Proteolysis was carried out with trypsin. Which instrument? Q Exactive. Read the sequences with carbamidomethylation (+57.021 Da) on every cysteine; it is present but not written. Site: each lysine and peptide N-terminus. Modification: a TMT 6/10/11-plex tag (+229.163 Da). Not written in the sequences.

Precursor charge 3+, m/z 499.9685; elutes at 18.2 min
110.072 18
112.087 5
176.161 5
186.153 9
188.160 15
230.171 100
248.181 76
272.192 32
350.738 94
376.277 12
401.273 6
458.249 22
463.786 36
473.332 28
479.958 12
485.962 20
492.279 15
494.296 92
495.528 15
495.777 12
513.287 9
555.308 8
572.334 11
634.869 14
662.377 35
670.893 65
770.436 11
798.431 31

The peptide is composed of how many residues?
Residue count: 9.

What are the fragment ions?
y1 = 376.277; y2 = 473.332; y4++ = 350.738; y6++ = 463.786; b3 = 572.334; b5 = 798.431; b7++ = 513.287; b3-NH3 = 555.308; a5 = 770.436; p-NH3+++ = 494.296; immonium R-NH3 = 112.087; whole tag = 230.171

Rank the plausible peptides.
GREPEARPK
Posterior probability: 95%

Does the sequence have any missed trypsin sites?
1 left uncut: after R2.